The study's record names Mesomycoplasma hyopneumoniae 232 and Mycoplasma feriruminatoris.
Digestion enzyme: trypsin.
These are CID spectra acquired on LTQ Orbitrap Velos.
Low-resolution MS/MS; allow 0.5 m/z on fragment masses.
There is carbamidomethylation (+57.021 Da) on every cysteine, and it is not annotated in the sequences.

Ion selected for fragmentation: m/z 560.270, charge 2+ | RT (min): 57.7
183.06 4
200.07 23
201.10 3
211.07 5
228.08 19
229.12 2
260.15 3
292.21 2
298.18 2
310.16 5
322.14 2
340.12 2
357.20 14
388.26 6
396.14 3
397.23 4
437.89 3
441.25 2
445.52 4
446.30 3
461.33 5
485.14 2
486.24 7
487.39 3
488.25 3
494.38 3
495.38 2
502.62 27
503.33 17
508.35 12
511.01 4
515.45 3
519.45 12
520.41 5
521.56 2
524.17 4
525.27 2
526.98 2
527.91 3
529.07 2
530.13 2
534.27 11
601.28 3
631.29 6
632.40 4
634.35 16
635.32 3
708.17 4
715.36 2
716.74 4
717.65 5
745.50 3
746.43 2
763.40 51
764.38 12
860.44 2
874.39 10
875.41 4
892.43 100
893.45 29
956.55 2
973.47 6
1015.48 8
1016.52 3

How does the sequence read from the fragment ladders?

Precursor m/z 560.270 at 2+ works out to 1118.525 Da neutral mass.

y series, C-terminal end first, starting from the mass of water plus a proton (19.018):
y(n) 388.26: +369.24 = an unread stretch
y(n) 519.45: +131.19 = M
y(n) 634.35: +114.90 = D
y(n) 763.40: +129.05 = E
y(n) 892.43: +129.03 = E
What remains between the final y ion and the whole peptide (MH+)? 227.10 = possibly A + R, or K/Q + V, or L/I + N

Series: b; read from: N-terminus; start: a proton (1.007):
b2 228.08: +227.07 = possibly A + R, or K/Q + V, or L/I + N
b3 357.20: +129.12 = E
b4 486.24: +129.04 = E
b5 601.28: +115.04 = D
b7 860.44: +259.16 = possibly C(+57.02) + V, or K/Q + M
b8 973.47: +113.03 = L/I
Subtracting water and the last b ion from MH+: 128.05 = K/Q

b 860.44 plus y 388.26 differs from the neutral mass plus two protons by 128.16 = K/Q

Together the steps give [gap 227.07]EEDM(K/Q)L(K/Q), with each open stretch written as its mass. L = Leu or Ile.

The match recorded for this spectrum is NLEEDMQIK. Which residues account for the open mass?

227.07 Da is NL, whose residues add up to 227.127.
The peptide's calculated mass is 1118.528 Da.

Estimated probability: 99%
Fragment ions:
a2+	200.07
b2-NH3+	211.07
b2+	228.08
b3-NH3+	340.12
b3+	357.20
y3+	388.26
b4+	486.24
b4+ isotope	487.39
y8++	503.33
y4+	519.45
y4+ isotope	520.41
b5+	601.28
y5+	634.35
y5+ isotope	635.32
b6-NH3+	715.36
y6+	763.40
y6+ isotope	764.38
b7+	860.44
y7-H2O+	874.39
y7+	892.43
y7+ isotope	893.45
b8+	973.47